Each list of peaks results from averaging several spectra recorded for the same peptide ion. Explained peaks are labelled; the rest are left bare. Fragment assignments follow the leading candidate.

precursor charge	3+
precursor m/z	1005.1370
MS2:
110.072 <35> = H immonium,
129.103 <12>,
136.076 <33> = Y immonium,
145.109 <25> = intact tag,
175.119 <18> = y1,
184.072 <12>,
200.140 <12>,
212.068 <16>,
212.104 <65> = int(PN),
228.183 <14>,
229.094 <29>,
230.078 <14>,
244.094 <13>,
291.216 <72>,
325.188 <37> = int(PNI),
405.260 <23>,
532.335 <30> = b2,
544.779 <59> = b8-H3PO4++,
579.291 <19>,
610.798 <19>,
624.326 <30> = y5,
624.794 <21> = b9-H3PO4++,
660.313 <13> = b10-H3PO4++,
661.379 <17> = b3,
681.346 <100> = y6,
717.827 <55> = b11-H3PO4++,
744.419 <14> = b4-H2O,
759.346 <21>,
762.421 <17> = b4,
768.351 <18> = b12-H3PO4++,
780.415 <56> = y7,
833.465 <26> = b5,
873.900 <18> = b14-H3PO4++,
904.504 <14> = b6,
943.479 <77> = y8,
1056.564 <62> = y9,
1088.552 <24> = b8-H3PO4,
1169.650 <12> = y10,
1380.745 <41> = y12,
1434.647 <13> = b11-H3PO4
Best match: [iTRAQ4plex]-K[iTRAQ4plex]DETAAS[Phospho]DC[Carbamidomethyl]ADTPNILYVGPHQSR, probability 99%
Explained intensity: 77%; Bond coverage: 13 of 23; Order not fixed by the main ion series: K1-D2, S7-T12, P13-N14, P20-S23

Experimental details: Species of origin: Plasmodium falciparum. Acquired with HCD fragmentation.